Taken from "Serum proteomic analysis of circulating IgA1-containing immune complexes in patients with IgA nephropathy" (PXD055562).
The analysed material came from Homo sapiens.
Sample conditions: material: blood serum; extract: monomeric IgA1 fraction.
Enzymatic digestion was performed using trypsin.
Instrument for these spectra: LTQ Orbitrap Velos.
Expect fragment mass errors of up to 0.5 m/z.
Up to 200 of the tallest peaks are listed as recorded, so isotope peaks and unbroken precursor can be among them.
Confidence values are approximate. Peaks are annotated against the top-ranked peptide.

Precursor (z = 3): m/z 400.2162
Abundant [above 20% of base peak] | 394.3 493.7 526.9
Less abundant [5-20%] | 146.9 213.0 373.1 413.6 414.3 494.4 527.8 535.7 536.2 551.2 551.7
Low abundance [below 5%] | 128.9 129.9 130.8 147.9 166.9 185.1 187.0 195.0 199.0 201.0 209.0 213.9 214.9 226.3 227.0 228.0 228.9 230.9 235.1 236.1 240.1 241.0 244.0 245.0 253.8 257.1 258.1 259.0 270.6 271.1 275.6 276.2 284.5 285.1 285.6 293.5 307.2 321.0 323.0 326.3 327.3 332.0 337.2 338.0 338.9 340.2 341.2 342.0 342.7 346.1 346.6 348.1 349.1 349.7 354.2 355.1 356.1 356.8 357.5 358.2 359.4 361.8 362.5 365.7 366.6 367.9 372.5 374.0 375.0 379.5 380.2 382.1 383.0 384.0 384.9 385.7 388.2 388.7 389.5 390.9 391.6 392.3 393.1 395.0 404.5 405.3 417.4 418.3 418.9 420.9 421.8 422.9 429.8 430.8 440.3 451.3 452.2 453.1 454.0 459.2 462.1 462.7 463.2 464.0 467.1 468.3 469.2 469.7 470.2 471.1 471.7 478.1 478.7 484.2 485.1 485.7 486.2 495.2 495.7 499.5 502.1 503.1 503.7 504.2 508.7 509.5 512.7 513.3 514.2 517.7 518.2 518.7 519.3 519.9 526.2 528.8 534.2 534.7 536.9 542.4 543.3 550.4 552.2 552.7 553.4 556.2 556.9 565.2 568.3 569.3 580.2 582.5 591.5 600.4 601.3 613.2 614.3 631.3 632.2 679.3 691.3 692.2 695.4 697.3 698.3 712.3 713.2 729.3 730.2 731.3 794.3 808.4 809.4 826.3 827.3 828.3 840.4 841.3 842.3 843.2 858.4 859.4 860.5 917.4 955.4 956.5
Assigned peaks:
ion	m/z
y1	146.9
y3	373.1
y4	502.1
y5	631.3
b2	235.1
b6^2+	349.1
b7^2+	413.6
b9^2+	526.9
precursor-18^3+	394.3
y3 iso1	374.0
y4 iso1	503.1
y5 iso1	632.2
Proposed peptide: SFVAYEELIK
Confidence: long shot, 35%
Competing matches: none of these (likely, 65%)
Measured neutral mass: 1197.627 Da